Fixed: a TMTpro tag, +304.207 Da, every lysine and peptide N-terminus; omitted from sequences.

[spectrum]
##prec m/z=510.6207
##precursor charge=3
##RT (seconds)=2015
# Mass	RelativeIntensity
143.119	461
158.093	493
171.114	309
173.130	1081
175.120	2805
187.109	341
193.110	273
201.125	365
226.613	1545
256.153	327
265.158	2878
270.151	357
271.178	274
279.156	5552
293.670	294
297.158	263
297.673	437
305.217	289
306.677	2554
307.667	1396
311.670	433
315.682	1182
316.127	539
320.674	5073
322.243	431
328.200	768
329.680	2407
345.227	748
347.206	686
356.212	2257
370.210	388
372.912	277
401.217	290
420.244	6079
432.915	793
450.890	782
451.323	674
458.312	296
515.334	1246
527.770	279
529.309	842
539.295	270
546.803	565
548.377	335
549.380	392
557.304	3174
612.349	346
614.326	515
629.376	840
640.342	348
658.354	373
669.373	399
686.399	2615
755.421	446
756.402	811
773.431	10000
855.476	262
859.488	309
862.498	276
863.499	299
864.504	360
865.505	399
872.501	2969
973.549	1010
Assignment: DHTVSGNGLGIR - 0.99
Bonds covered: 10 of 11; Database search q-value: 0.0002; Neutral mass: 1528.840 Da; Stretches of unproven order: G10-I11
Fragment ions: y8 = 773.43; b1 = 420.24; b2++ = 279.16; b3-H2O++ = 320.67; b2 = 557.30; y9 = 872.50; y1 = 175.12; y7 = 686.40; y6-NH3++ = 306.68; b3++ = 329.68; y5 = 515.33; TV-CO internal = 173.13; y10 = 973.55; a2 = 529.31; y6 = 629.38; y8-NH3 = 756.40; y3-NH3 = 328.20; y3 = 345.23; y11-H2O++ = 546.80; SGNG internal = 316.13; y1-NH3 = 158.09; GL-CO internal = 143.12; y8-H2O = 755.42; y7-NH3 = 669.37; b4-H2O++ = 370.21; b3 = 658.35; TV internal = 201.13; b2-H2O++ = 270.15; b3-H2O = 640.34; y6-NH3 = 612.35; VS internal = 187.11; GL internal = 171.11; y4 = 458.31; intact tag = 305.22; b8-H2O++ = 527.77; y2-NH3 = 271.18; b2-H2O = 539.30; y9-NH3 = 855.48

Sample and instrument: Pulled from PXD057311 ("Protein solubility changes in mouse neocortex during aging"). The material is from Mus musculus. Proteolytic enzyme: trypsin. MS/MS on Orbitrap Exploris 480, fragmentation by HCD.